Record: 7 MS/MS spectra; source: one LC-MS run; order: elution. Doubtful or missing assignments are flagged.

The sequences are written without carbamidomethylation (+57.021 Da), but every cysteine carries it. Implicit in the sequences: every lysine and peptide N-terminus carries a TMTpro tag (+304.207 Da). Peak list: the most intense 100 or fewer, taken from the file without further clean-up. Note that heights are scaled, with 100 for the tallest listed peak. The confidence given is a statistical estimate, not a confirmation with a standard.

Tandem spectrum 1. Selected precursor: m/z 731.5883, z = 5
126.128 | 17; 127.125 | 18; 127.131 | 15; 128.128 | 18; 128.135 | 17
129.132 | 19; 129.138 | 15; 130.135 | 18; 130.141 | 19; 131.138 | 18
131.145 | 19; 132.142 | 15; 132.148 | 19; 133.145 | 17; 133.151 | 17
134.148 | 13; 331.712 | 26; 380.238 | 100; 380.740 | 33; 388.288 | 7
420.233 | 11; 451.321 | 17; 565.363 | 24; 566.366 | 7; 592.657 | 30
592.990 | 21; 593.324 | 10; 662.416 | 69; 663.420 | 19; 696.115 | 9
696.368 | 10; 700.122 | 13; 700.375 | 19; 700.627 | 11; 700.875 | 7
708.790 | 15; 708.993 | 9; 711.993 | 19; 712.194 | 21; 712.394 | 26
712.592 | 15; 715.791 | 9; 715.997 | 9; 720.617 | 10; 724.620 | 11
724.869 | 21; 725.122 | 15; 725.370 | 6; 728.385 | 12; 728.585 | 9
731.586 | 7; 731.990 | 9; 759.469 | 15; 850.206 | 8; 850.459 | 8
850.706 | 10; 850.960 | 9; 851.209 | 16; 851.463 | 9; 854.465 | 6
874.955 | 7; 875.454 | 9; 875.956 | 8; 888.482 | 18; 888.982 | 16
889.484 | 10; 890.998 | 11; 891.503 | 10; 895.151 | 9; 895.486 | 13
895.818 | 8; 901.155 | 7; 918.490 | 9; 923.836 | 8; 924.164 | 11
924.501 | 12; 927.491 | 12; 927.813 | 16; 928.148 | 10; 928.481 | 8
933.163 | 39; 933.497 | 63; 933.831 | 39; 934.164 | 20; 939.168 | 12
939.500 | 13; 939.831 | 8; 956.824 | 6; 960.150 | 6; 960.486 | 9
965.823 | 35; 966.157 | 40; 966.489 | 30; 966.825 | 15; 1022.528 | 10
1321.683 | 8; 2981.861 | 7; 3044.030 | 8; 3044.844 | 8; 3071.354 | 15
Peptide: RPNKQEESES[Phospho]PVDRPLTENPPNK - probable
Monoisotopic mass: 3652.9032 Da
Fragment matches: 126.128: reporter ion, 127.125: reporter ion, 127.131: reporter ion, 128.128: reporter ion, 128.135: reporter ion, 129.132: reporter ion, 129.138: reporter ion, 130.135: reporter ion, 130.141: reporter ion, 131.138: reporter ion, 131.145: reporter ion, 132.142: reporter ion, 132.148: reporter ion, 133.145: reporter ion, 133.151: reporter ion, 134.148: reporter ion, 331.712: y3^2+, 380.238: y4^2+, 380.740: y4^2+ iso1, 451.321: y1, 565.363: y2, 566.366: y2 iso1, 662.416: y3, 663.420: y3 iso1, 711.993: parent-H3PO4^5+, 712.194: parent-H3PO4^5+ iso1, 712.394: parent-H3PO4^5+ iso2, 712.592: parent-H3PO4^5+ iso3, 731.586: parent^5+, 759.469: y4, 888.482: b10-H3PO4^2+, 888.982: b10-H3PO4^2+ iso1, 889.484: b10-H3PO4^2+ iso2, 890.998: y13^2+, 891.503: y13^2+ iso1, 927.813: b18^3+, 928.148: b18^3+ iso1, 928.481: b18^3+ iso2, 965.823: b19^3+, 966.157: b19^3+ iso1, 966.489: b19^3+ iso2, 966.825: b19^3+ iso3

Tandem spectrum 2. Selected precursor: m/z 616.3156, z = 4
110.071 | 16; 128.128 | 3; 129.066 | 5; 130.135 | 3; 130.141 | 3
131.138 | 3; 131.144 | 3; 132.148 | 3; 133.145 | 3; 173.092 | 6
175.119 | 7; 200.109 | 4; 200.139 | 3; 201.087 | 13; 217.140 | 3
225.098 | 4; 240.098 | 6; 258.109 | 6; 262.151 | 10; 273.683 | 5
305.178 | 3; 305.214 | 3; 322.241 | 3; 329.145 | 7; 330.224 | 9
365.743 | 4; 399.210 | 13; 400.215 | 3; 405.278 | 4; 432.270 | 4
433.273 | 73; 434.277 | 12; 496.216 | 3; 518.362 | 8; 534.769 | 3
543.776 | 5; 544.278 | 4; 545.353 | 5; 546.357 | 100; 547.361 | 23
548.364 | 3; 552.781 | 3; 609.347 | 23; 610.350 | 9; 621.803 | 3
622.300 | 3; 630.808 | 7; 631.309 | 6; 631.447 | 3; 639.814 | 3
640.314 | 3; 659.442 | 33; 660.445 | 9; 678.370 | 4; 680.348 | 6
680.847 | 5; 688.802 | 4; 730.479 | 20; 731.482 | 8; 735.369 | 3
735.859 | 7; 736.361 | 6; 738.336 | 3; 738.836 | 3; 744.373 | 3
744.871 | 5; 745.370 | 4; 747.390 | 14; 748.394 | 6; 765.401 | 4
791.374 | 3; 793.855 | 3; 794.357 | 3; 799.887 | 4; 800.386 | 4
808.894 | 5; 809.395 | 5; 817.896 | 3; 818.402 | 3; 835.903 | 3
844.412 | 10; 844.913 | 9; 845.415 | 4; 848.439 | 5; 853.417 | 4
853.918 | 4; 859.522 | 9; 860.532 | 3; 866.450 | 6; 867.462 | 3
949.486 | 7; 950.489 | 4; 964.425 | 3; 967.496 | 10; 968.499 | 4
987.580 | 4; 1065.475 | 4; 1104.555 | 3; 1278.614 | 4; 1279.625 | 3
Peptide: QLLAEQVSSHTTSS[Phospho]PLHSR - probable; or QLLAEQVSSHTTS[Phospho]SPLHSR - outside chance
Positional isomers that this scan does not fully resolve.
Monoisotopic mass: 2461.2287 Da
Fragment matches, taking the likeliest candidate: 110.071: H immonium, 128.128: reporter ion, 130.135: reporter ion, 130.141: reporter ion, 131.138: reporter ion, 131.144: reporter ion, 132.148: reporter ion, 133.145: reporter ion, 173.092: AE-CO internal, 175.119: y1, 200.109: y3^2+, 201.087: AE internal, 225.098: SH internal, 240.098: EQ-H2O internal, 258.109: EQ internal, 262.151: y2, 305.178: y5^2+, 305.214: tag ion, 329.145: AEQ internal, 399.210: y3, 400.215: y3 iso1, 405.278: a1, 433.273: b1, 434.277: b1 iso1, 518.362: a2, 546.357: b2, 547.361: b2 iso1, 548.364: b2 iso2, 552.781: y10-H3PO4^2+, 609.347: y5, 610.350: y5 iso1, 631.447: a3, 639.814: y12-H3PO4^2+, 640.314: y12-H3PO4^2+ iso1, 659.442: b3, 660.445: b3 iso1, 678.370: y6-H3PO4, 688.802: y12^2+, 730.479: b4, 731.482: b4 iso1, 738.336: y13^2+, 738.836: y13^2+ iso1, 765.401: y7-H3PO4, 793.855: y14-NH3^2+, 794.357: y14-NH3^2+ iso1, 817.896: y15-H3PO4^2+, 818.402: y15-H3PO4^2+ iso1, 853.417: y16-H3PO4^2+, 853.918: y16-H3PO4^2+ iso1, 859.522: b5, 860.532: b5 iso1, 866.450: y8-H3PO4, 964.425: y8, 967.496: y9-H3PO4, 968.499: y9-H3PO4 iso1, 987.580: b6, 1065.475: y9, 1104.555: y10-H3PO4, 1278.614: y12-H3PO4, 1279.625: y12-H3PO4 iso1

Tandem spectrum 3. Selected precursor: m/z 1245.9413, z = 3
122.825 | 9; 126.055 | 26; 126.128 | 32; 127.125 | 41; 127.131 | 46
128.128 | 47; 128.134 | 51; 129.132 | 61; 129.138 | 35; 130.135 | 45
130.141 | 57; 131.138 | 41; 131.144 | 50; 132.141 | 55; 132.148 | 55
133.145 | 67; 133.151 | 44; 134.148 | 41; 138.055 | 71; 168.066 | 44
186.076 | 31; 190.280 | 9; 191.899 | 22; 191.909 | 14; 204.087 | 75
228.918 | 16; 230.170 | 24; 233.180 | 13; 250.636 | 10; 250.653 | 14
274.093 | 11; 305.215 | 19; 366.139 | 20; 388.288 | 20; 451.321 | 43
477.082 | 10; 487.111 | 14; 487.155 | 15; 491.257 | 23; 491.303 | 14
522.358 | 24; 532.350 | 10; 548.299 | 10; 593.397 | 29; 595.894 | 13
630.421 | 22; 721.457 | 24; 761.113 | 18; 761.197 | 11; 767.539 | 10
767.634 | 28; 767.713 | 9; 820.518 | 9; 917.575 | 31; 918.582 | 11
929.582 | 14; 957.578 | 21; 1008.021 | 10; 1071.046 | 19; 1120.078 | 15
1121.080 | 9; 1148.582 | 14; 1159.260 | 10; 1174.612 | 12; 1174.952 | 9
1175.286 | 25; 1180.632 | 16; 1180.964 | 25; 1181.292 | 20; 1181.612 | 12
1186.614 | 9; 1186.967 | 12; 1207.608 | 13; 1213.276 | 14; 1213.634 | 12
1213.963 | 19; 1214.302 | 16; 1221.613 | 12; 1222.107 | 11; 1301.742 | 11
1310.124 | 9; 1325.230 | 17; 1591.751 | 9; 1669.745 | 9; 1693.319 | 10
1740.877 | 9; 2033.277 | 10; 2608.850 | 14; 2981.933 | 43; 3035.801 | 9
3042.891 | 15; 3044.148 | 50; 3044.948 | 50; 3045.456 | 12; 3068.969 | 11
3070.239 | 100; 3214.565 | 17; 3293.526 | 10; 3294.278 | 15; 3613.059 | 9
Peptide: ARPSQLPEQSSSAQQNGS[Phospho]VSDIS[Phospho]PVQAAK - outside chance; or ARPSQLPEQSSS[Phospho]AQQNGSVSDIS[Phospho]PVQAAK - outside chance; or ARPSQLPEQSS[Phospho]SAQQNGSVSDIS[Phospho]PVQAAK - outside chance; or ARPSQLPEQS[Phospho]SSAQQNGSVSDIS[Phospho]PVQAAK - outside chance
Positional isomers that this scan does not fully resolve.
Fragment matches, taking the likeliest candidate: 126.128: reporter ion, 127.125: reporter ion, 127.131: reporter ion, 128.128: reporter ion, 128.134: reporter ion, 129.132: reporter ion, 129.138: reporter ion, 130.135: reporter ion, 130.141: reporter ion, 131.138: reporter ion, 131.144: reporter ion, 132.141: reporter ion, 132.148: reporter ion, 133.145: reporter ion, 133.151: reporter ion, 134.148: reporter ion, 305.215: tag ion, 451.321: y1, 522.358: y2, 532.350: b2, 593.397: y3, 721.457: y4, 820.518: y5, 917.575: y6, 918.582: y6 iso1, 929.582: a6, 957.578: b6, 1120.078: b19-H3PO4^2+, 1180.632: y8-NH3, 1213.276: parent-H3PO4^3+, 1301.742: y10-H3PO4

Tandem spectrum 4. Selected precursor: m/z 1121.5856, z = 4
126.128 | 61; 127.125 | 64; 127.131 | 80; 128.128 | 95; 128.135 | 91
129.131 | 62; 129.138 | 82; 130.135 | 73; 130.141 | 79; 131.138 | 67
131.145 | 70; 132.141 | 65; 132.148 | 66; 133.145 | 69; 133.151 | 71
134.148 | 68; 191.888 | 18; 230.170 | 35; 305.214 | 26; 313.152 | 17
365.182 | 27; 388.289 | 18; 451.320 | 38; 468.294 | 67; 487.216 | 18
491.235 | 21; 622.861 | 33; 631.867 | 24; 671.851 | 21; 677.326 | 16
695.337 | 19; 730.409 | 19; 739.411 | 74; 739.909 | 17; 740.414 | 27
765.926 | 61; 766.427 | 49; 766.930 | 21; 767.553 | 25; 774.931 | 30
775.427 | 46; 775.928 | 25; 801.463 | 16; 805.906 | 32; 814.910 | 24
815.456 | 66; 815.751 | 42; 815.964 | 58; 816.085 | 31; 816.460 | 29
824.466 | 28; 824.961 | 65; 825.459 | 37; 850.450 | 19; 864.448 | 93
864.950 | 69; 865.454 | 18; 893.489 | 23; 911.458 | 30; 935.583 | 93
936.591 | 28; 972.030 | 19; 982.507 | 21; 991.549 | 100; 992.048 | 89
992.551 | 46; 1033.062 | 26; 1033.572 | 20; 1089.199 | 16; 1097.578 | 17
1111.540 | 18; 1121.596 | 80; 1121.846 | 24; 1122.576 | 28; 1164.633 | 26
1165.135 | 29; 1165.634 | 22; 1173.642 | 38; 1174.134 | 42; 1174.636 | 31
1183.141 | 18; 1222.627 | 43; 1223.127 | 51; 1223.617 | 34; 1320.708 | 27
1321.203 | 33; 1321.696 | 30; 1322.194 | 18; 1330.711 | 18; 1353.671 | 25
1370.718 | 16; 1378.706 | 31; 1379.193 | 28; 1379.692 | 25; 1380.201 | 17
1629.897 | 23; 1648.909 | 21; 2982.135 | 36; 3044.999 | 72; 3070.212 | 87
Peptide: EKS[Phospho]PPDQSAVPNTPPST[Phospho]PVKLEEAGDGCAK - favoured; or EKS[Phospho]PPDQSAVPNTPPS[Phospho]TPVKLEEAGDGCAK - outside chance
Positional isomers that this scan does not fully resolve.
Fragment matches, taking the likeliest candidate: 126.128: reporter ion, 127.125: reporter ion, 127.131: reporter ion, 128.128: reporter ion, 128.135: reporter ion, 129.131: reporter ion, 129.138: reporter ion, 130.135: reporter ion, 130.141: reporter ion, 131.138: reporter ion, 131.145: reporter ion, 132.141: reporter ion, 132.148: reporter ion, 133.145: reporter ion, 133.151: reporter ion, 134.148: reporter ion, 305.214: tag ion, 313.152: PNT internal, 451.320: y1, 468.294: b3-H3PO4^2+, 622.861: b6-H3PO4^2+, 671.851: b6^2+, 730.409: b8-H3PO4^2+, 739.411: y4, 740.414: y4 iso1, 765.926: b9-H3PO4^2+, 766.427: b9-H3PO4^2+ iso1, 766.930: b9-H3PO4^2+ iso2, 805.906: b9-H2O^2+, 814.910: b9^2+, 815.456: b10-H3PO4^2+, 815.964: b10-H3PO4^2+ iso1, 816.460: b10-H3PO4^2+ iso2, 864.448: b10^2+, 864.950: b10^2+ iso1, 865.454: b10^2+ iso2, 893.489: y11^2+, 911.458: y6, 935.583: b3-H3PO4, 936.591: b3-H3PO4 iso1, 982.507: y7, 991.549: y13^2+, 992.048: y13^2+ iso1, 992.551: y13^2+ iso2, 1033.062: y14-H3PO4^2+, 1033.572: y14-H3PO4^2+ iso1, 1111.540: y8, 1173.642: y17-H3PO4^2+, 1174.134: y17-H3PO4^2+ iso1, 1174.636: y17-H3PO4^2+ iso2, 1222.627: y17^2+, 1223.127: y17^2+ iso1, 1353.671: y10, 1378.706: y20^2+, 1629.897: b10-H3PO4

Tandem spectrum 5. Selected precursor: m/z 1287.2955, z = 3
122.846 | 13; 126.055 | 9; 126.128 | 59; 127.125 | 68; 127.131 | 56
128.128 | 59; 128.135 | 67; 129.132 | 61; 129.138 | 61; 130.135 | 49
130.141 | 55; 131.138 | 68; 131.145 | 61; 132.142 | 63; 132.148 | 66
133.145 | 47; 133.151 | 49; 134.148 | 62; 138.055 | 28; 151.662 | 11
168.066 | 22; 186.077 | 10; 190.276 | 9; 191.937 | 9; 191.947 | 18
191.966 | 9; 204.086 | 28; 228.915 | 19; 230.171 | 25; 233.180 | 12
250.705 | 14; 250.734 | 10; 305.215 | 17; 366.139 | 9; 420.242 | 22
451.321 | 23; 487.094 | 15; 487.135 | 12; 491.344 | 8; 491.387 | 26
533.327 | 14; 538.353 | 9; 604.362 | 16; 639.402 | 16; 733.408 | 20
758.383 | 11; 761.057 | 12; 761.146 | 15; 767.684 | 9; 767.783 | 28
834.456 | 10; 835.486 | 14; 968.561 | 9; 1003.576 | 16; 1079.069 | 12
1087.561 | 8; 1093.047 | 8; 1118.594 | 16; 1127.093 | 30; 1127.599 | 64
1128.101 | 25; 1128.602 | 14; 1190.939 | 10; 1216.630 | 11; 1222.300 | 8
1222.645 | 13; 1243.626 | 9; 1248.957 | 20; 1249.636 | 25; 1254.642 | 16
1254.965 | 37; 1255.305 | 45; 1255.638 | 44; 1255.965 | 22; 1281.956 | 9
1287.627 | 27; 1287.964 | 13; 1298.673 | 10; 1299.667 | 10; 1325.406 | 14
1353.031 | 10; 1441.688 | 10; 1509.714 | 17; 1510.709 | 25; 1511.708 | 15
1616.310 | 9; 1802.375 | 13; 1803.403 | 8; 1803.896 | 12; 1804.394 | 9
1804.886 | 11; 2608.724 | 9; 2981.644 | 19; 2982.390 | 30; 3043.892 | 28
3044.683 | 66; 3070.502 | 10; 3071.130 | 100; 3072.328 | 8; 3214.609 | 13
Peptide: DIAETESNFES[Phospho]PPGNNEEKDESLTSK - probable
Monoisotopic mass: 3858.8506 Da
Fragment matches: 126.128: reporter ion, 127.125: reporter ion, 127.131: reporter ion, 128.128: reporter ion, 128.135: reporter ion, 129.132: reporter ion, 129.138: reporter ion, 130.135: reporter ion, 130.141: reporter ion, 131.138: reporter ion, 131.145: reporter ion, 132.142: reporter ion, 132.148: reporter ion, 133.145: reporter ion, 133.151: reporter ion, 134.148: reporter ion, 305.215: tag ion, 420.242: b1, 451.321: y1, 533.327: b2, 538.353: y2, 604.362: b3, 639.402: y3, 733.408: b4, 834.456: b5, 968.561: y6, 1118.594: y15-NH3^2+, 1127.093: y15^2+, 1127.599: y15^2+ iso1, 1128.101: y15^2+ iso2, 1128.602: y15^2+ iso3, 1254.642: parent-H3PO4^3+, 1299.667: y18-H3PO4^2+, 1509.714: b11-H3PO4, 1510.709: b11-H3PO4 iso1, 1511.708: b11-H3PO4 iso2

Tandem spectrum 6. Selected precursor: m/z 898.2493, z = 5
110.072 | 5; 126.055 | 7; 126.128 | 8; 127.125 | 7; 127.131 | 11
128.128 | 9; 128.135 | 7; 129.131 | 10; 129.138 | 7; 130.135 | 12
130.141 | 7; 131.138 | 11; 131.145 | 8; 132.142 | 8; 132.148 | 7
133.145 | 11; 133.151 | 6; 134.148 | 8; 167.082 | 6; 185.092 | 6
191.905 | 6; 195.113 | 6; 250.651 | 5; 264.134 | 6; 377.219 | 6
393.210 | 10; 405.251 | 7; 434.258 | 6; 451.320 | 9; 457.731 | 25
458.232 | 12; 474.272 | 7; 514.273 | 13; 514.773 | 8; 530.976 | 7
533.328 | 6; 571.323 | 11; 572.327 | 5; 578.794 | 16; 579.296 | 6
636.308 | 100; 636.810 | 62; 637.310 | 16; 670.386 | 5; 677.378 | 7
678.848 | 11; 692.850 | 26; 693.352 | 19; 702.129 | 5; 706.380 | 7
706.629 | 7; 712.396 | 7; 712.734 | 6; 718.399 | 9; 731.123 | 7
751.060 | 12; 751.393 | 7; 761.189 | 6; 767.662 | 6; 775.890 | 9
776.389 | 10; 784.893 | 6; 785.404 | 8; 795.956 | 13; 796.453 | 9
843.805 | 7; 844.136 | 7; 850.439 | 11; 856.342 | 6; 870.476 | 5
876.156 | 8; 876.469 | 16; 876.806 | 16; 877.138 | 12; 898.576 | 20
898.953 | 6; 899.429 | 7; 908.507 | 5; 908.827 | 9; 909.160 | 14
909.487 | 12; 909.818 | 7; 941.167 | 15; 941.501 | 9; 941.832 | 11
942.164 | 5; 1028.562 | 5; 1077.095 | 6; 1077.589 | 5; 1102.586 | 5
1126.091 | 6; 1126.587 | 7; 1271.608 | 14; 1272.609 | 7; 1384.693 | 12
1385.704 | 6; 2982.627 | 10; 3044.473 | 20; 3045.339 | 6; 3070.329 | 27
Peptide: EVHDELEDLPSPPPPLS[Phospho]PPPTTS[Phospho]PHKQTEDK - favoured; or EVHDELEDLPSPPPPLS[Phospho]PPPT[Phospho]TSPHKQTEDK - outside chance; or EVHDELEDLPSPPPPLS[Phospho]PPPTT[Phospho]SPHKQTEDK - outside chance
Positional isomers that this scan does not fully resolve.
Fragment matches, taking the likeliest candidate: 110.072: H immonium, 126.128: reporter ion, 127.125: reporter ion, 127.131: reporter ion, 128.128: reporter ion, 128.135: reporter ion, 129.131: reporter ion, 129.138: reporter ion, 130.135: reporter ion, 130.141: reporter ion, 131.138: reporter ion, 131.145: reporter ion, 132.142: reporter ion, 132.148: reporter ion, 133.145: reporter ion, 133.151: reporter ion, 134.148: reporter ion, 167.082: PS-H2O internal, 185.092: PS internal, 195.113: PP internal, 393.210: b4^2+, 405.251: PPPL internal, 434.258: b1, 451.320: y1, 457.731: b5^2+, 458.232: b5^2+ iso1, 514.273: b6^2+, 514.773: b6^2+ iso1, 530.976: y8^3+, 533.328: b2, 578.794: b7^2+, 579.296: b7^2+ iso1, 636.308: b8^2+, 636.810: b8^2+ iso1, 637.310: b8^2+ iso2, 670.386: b3, 677.378: y3-H2O, 692.850: b9^2+, 693.352: b9^2+ iso1, 751.060: y14^3+, 751.393: y14^3+ iso1, 775.890: b11-H2O^2+, 776.389: b11-H2O^2+ iso1, 784.893: b11^2+, 795.956: y8^2+, 796.453: y8^2+ iso1, 1028.562: y13-H3PO4^2+, 1077.095: y14-H3PO4^2+, 1077.589: y14-H3PO4^2+ iso1, 1126.091: y14^2+, 1126.587: y14^2+ iso1, 1271.608: b8, 1272.609: b8 iso1, 1384.693: b9, 1385.704: b9 iso1

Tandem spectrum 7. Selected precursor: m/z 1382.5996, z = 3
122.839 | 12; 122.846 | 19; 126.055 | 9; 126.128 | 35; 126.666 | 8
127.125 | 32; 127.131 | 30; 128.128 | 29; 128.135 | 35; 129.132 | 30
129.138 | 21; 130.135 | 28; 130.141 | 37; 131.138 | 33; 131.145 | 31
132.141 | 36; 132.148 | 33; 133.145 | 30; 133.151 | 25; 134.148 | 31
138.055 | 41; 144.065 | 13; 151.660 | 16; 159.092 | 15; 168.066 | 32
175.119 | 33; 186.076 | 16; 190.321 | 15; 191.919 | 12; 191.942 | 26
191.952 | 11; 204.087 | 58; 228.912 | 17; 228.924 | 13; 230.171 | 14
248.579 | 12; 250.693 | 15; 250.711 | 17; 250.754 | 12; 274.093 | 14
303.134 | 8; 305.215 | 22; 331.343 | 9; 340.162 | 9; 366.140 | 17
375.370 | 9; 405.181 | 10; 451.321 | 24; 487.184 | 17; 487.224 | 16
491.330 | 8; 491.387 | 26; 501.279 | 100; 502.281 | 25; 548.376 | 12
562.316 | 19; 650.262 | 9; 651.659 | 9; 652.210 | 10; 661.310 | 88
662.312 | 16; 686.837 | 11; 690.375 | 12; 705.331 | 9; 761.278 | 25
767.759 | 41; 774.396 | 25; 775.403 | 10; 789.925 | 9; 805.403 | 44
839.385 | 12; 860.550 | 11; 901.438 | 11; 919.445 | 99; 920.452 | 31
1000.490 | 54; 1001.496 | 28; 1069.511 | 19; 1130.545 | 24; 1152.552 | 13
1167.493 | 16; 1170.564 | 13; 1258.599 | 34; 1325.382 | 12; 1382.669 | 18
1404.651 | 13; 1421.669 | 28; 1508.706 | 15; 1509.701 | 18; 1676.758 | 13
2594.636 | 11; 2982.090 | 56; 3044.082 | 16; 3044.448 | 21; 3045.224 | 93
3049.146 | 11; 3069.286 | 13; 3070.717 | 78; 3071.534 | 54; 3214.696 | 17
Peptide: GAEQDNPNQYSWGENYAASSGLM[Oxidation]STS[Phospho]PELCPTQR - probable
Monoisotopic mass: 4144.7741 Da
Fragment matches: 126.128: reporter ion, 127.125: reporter ion, 127.131: reporter ion, 128.128: reporter ion, 128.135: reporter ion, 129.132: reporter ion, 129.138: reporter ion, 130.135: reporter ion, 130.141: reporter ion, 131.138: reporter ion, 131.145: reporter ion, 132.141: reporter ion, 132.148: reporter ion, 133.145: reporter ion, 133.151: reporter ion, 134.148: reporter ion, 159.092: W immonium, 175.119: y1, 305.215: tag ion, 340.162: PNQ internal, 405.181: SGLM[Oxidation] internal, 501.279: y4, 502.281: y4 iso1, 562.316: b3, 661.310: y5, 662.312: y5 iso1, 690.375: b4, 774.396: y6, 775.403: y6 iso1, 805.403: b5, 901.438: b6-H2O, 919.445: b6, 920.452: b6 iso1, 1000.490: y8, 1001.496: y8 iso1, 1069.511: y9-H3PO4, 1130.545: b8, 1167.493: y9, 1170.564: y10-H3PO4, 1258.599: b9, 1421.669: b10, 1508.706: b11, 1509.701: b11 iso1, 1676.758: b12-H2O

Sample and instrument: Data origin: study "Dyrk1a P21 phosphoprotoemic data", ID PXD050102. The sample was prepared from Mus musculus. The sample was digested using trypsin. Note that the data were acquired on Orbitrap Fusion with HCD fragmentation.